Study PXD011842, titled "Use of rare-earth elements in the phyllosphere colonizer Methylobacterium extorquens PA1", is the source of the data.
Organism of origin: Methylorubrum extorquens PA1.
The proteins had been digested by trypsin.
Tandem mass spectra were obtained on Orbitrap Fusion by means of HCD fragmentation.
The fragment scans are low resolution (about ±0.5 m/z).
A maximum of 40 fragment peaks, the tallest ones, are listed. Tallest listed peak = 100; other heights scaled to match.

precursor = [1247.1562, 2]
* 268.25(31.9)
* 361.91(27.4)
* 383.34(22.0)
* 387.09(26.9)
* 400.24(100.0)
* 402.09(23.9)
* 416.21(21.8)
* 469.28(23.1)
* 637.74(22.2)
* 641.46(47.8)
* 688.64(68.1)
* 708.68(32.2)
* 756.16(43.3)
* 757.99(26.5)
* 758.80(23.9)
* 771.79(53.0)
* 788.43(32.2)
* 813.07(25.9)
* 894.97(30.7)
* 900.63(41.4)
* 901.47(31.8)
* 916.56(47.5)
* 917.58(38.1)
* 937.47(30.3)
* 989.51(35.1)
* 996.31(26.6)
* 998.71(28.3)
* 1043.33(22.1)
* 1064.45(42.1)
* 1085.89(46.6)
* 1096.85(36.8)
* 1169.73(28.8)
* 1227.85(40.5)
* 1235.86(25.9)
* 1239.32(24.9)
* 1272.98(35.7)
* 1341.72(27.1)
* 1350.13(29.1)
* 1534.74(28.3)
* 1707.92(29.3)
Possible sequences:
* MEEQVAVIYAGVNGYLDKLPVGK (60%)
* something unlisted (40%)
Peak identities: [(400.24, "y4"), (641.46, "y6"), (900.63, "b8"), (383.34, "y4-NH3"), (1341.72, "y13-H2O"), (361.91, "a3")]